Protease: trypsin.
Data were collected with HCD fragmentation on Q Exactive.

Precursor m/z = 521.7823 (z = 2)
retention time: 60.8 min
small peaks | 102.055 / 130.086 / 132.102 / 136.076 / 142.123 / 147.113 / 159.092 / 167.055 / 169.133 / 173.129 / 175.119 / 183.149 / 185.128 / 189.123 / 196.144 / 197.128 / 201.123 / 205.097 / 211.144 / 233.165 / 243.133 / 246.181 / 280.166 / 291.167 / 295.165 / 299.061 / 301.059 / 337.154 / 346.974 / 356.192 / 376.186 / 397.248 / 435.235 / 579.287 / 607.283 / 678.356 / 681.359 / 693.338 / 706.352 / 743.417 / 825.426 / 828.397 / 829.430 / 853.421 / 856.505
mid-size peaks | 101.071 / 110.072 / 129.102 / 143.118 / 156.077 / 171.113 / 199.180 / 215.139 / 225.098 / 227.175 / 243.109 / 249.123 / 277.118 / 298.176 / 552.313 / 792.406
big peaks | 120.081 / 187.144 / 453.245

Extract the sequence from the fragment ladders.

The precursor's neutral mass is 1041.550 Da, given m/z 521.7823 and charge 2+.

y ladder from the C-terminus, baseline water + proton = 19.018:
y1 156.077: +137.059 = H
y2 243.109: +87.032 = S
y3 356.192: +113.083 = L/I
y4 453.245: +97.053 = P
y5 552.313: +99.068 = V
y6 681.359: +129.046 = E
MH+ minus the last y ion: 361.20 = an unresolved gap

Sequence with mass gaps: <gap 361.20>EVPLSH. Any L could be I.

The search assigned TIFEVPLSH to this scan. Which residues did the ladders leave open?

361.20 Da is TIF, whose residues add up to 361.200.
Its calculated mass is 1041.549 Da, and the precursor gives 1041.550.

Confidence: 0.99
Labelled peaks: imm(E) (102.055), imm(H) (110.072), imm(F) (120.081), y1 (156.077), LS-CO internal (173.129), PL-CO internal (183.149), a2 (187.144), b2-H2O (197.128), LS internal (201.123), PL internal (211.144), b2 (215.139), y2-H2O (225.098), y2 (243.109), FE-CO internal (249.123), FE internal (277.118), PLS-H2O internal (280.166), PLS internal (298.176), y3 (356.192), FEV internal (376.186), VPLS internal (397.248), y4-H2O (435.235), y4 (453.245), y5 (552.313), y6 (681.359)